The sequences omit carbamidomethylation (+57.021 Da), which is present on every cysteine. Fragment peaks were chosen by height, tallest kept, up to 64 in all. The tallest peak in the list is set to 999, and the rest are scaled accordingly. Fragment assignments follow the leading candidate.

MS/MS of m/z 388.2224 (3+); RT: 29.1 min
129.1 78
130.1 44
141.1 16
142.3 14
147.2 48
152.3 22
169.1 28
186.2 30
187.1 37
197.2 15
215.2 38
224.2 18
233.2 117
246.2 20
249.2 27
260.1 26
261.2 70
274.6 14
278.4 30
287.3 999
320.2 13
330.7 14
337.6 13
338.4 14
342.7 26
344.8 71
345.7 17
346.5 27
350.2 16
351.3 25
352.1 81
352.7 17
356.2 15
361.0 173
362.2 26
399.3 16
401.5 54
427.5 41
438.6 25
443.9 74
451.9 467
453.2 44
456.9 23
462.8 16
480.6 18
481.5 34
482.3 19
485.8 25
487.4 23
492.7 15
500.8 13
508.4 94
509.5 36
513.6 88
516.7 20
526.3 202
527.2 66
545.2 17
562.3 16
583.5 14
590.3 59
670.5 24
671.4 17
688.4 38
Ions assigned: y1+ (147.2), a2+ (233.2), y2+ (260.1), b2+ (261.2), y5++ (287.3), y6++ (344.8), y7++ (401.5), y8++ (451.9), y9++ (508.4), b5+ (590.3), y6+ (688.4)
Sequences that fit:
1. M(+15.99)ITIDGKQIK - 99%
Molecular formula: C50H91N13O16S
Calculated monoisotopic mass: 1161.6427 Da
Error: +2.3 ppm
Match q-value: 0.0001
Protein match: RAB2A, member RAS oncogene family (RAB2A, A0A0B8RSC2)
Location: 47-56
Taxon: Sus scrofa
Neutral mass: 1161.645 Da
Residues whose order the peaks leave open: G6-Q8

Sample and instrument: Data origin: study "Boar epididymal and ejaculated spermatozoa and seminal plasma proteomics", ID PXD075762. Sample organism: Sus scrofa domesticus. Conditions of this sample: strain: Pietrain; material: epididymal spermatozoa; health: mature fertile; fraction: gel band 14; extract: SDS extraction, SDS-PAGE in-gel tryptic digest. Digested with trypsin. Fragmentation was carried out by CID, with LTQ Orbitrap Velos as the instrument. Fragment tolerance: 0.5 m/z.